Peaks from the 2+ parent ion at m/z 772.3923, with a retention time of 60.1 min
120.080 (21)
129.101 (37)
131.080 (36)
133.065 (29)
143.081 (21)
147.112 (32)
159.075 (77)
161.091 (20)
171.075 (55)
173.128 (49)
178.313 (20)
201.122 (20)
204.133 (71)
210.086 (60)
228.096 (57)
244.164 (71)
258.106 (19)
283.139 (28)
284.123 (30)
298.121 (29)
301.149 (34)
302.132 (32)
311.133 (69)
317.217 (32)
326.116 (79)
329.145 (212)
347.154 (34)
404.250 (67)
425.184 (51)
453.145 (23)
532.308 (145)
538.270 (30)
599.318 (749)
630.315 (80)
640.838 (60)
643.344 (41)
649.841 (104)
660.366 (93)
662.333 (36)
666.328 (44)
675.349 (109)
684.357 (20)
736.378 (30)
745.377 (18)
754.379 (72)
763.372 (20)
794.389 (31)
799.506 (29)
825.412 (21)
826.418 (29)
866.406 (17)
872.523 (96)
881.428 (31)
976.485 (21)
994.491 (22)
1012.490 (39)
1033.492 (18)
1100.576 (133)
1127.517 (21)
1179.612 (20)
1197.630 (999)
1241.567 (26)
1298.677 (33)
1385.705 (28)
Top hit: ASSTPC[Nethylmaleimide]VLQGASIGK (confident, 99%)
PTMs: N-ethylmaleimide on C6; Theoretical neutral mass: 1542.7712 Da; Bond coverage: 11 of 14; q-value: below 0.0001; Neutral mass: 1542.770 Da; Peptide ends: one end was not made by the enzyme; Residues the ladder does not order: A1-S2, V7-L8, G10-A11
Matched peaks: y1 +K 147.112, y2 +G 204.133, y3 +I 317.217, y4 +S 404.250, y6 +GA 532.308, y7 +Q 660.366, y9 +VL 872.523, y10 +C[Nethylmaleimide] 1100.576, y11 +P 1197.630, y11^2+ 599.318, y12 +T 1298.677, y12^2+ 649.841, y13 +S 1385.705, b2 +AS 159.075, b4 +ST 347.154, y1-18 129.101, y7-17 643.344, y11-18 1179.612, y12-18^2+ 640.838, y13-18^2+ 684.357, b3-18 228.096, b4-18 329.145, b8-18 866.406, a2 131.080, int(SI-28) 173.128, int(SI) 201.122, int(PC[Nethylmaleimide]-28) 298.121, int(PC[Nethylmaleimide]) 326.116, int(PC[Nethylmaleimide]V) 425.184, int(PC[Nethylmaleimide]VL) 538.270, int(PC[Nethylmaleimide]VLQ) 666.328

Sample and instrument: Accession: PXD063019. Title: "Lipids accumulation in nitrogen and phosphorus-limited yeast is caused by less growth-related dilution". The study's record names Yarrowia lipolytica and Rhodotorula toruloides. The sample: strain: IFO0880; material: cells; method: label-free data-dependent acquisition, Orbitrap Fusion Lumos. Cleaved with trypsin. Tandem mass spectra were obtained by HCD.